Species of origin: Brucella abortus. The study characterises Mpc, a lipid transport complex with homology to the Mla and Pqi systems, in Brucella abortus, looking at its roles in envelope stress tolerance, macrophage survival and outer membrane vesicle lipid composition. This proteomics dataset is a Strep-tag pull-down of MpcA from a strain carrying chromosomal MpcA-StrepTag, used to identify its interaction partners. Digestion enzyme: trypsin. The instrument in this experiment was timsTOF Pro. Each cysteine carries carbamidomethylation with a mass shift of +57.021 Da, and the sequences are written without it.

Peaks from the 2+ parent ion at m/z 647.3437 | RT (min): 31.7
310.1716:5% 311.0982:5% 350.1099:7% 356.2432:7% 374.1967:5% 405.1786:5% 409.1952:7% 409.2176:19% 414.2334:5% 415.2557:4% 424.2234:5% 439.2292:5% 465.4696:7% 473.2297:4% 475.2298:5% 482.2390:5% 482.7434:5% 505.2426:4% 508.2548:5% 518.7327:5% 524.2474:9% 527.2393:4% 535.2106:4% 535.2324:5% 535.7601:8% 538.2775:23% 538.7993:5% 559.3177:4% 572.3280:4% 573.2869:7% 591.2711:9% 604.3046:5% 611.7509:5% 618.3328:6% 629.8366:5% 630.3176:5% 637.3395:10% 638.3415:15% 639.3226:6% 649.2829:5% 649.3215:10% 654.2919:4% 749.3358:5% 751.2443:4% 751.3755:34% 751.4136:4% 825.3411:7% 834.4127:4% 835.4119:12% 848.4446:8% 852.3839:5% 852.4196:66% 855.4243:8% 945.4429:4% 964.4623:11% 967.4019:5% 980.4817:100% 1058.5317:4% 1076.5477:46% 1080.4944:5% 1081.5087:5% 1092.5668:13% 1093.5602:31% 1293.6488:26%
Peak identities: y8 at 980.4817 | y7 at 852.4196 | y9-NH3 at 1076.5477 | y6 at 751.3755 | y9 at 1093.5602 | y9-H2O^2 at 538.2775 | y3 at 409.2176 | parent-H2O^2 at 638.3415 | y5 at 637.3395 | y4 at 524.2474 | y8-NH3^2+i at 482.7434 | y8-NH3^2 at 482.2390 | y7-H2O at 834.4127
Matches:
1. SIIQTNIDAYR: 99%
Modifications: none
Error: +0.3 ppm
Intensity explained: 54%
Bond coverage: 7 of 10
Organism: Brucella abortus
Observed mass: 1292.673 Da
Stretches of unproven order: S1-I2, A9-R11